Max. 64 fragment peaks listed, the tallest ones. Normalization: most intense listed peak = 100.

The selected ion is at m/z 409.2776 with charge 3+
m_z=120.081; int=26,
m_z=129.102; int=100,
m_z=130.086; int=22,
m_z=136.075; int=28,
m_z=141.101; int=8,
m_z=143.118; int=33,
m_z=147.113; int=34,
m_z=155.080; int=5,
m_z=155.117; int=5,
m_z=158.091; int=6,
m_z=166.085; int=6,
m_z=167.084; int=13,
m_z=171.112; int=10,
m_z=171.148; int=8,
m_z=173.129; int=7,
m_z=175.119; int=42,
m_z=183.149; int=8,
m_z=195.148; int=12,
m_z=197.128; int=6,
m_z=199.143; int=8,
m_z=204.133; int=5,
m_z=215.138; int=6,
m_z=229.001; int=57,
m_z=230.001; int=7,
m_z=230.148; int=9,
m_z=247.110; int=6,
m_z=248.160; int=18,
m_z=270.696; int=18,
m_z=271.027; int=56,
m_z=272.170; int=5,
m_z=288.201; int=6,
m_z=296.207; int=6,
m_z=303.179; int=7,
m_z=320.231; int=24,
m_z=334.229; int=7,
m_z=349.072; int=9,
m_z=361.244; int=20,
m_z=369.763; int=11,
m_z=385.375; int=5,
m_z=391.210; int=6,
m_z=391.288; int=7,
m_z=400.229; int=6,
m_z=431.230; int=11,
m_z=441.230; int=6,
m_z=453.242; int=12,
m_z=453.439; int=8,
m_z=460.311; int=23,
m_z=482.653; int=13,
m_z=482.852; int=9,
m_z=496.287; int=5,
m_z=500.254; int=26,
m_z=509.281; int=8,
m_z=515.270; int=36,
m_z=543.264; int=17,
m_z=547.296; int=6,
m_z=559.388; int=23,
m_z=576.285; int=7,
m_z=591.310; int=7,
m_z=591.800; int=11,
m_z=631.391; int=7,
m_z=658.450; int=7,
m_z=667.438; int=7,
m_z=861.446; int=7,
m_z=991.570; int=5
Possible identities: {"TKKPIVVVLTK": "99%"}
Modifications: none | Molecular formula: C58H108N14O14 | Monoisotopic mass: 1224.8169 Da | Precursor mass error: -4.9 ppm | Matched intensity: 29% | Bond coverage: 7 of 10 | Protein: Rho GTPase-activating protein 35 (ARHGAP35, Q9NRY4) | Location: 191-201 | Taxon: Homo sapiens | Measured neutral mass: 1224.811 Da | Order taken from the database: T1-K2, K3-I5
Fragment assignments:
m_z=120.081; int=26; ann=unknown,
m_z=129.102; int=100; ann=y1-H2O,
m_z=130.086; int=22; ann=y1-NH3,
m_z=136.075; int=28; ann=unknown,
m_z=141.101; int=8; ann=unknown,
m_z=143.118; int=33; ann=unknown,
m_z=147.113; int=34; ann=y1,
m_z=155.080; int=5; ann=unknown,
m_z=155.117; int=5; ann=unknown,
m_z=158.091; int=6; ann=unknown,
m_z=166.085; int=6; ann=unknown,
m_z=167.084; int=13; ann=unknown,
m_z=171.112; int=10; ann=b3-NH3++,
m_z=171.148; int=8; ann=unknown,
m_z=173.129; int=7; ann=unknown,
m_z=175.119; int=42; ann=unknown,
m_z=183.149; int=8; ann=unknown,
m_z=195.148; int=12; ann=unknown,
m_z=197.128; int=6; ann=unknown,
m_z=199.143; int=8; ann=unknown,
m_z=204.133; int=5; ann=unknown,
m_z=215.138; int=6; ann=unknown,
m_z=229.001; int=57; ann=unknown,
m_z=230.001; int=7; ann=unknown,
m_z=230.148; int=9; ann=b2,
m_z=247.110; int=6; ann=unknown,
m_z=248.160; int=18; ann=y2,
m_z=270.696; int=18; ann=unknown,
m_z=271.027; int=56; ann=unknown,
m_z=272.170; int=5; ann=unknown,
m_z=288.201; int=6; ann=unknown,
m_z=296.207; int=6; ann=unknown,
m_z=303.179; int=7; ann=unknown,
m_z=320.231; int=24; ann=unknown,
m_z=334.229; int=7; ann=b6++,
m_z=349.072; int=9; ann=unknown,
m_z=361.244; int=20; ann=y3,
m_z=369.763; int=11; ann=unknown,
m_z=385.375; int=5; ann=unknown,
m_z=391.210; int=6; ann=unknown,
m_z=391.288; int=7; ann=unknown,
m_z=400.229; int=6; ann=unknown,
m_z=431.230; int=11; ann=unknown,
m_z=441.230; int=6; ann=unknown,
m_z=453.242; int=12; ann=unknown,
m_z=453.439; int=8; ann=unknown,
m_z=460.311; int=23; ann=y4,
m_z=482.653; int=13; ann=unknown,
m_z=482.852; int=9; ann=unknown,
m_z=496.287; int=5; ann=unknown,
m_z=500.254; int=26; ann=unknown,
m_z=509.281; int=8; ann=unknown,
m_z=515.270; int=36; ann=unknown,
m_z=543.264; int=17; ann=unknown,
m_z=547.296; int=6; ann=unknown,
m_z=559.388; int=23; ann=y5,
m_z=576.285; int=7; ann=unknown,
m_z=591.310; int=7; ann=unknown,
m_z=591.800; int=11; ann=unknown,
m_z=631.391; int=7; ann=unknown,
m_z=658.450; int=7; ann=y6,
m_z=667.438; int=7; ann=b6,
m_z=861.446; int=7; ann=unknown,
m_z=991.570; int=5; ann=unknown

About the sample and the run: Sample: Homo sapiens. Photo-affinity labeling with fully functionalized diazirine tags was used to compare the proteins captured by different tags and probes in human cells. Labeled proteins were enriched on streptavidin and quantified by TMT 10-plex proteomics. Protease used: trypsin. Instrument: Orbitrap Fusion Lumos (fragmentation by HCD).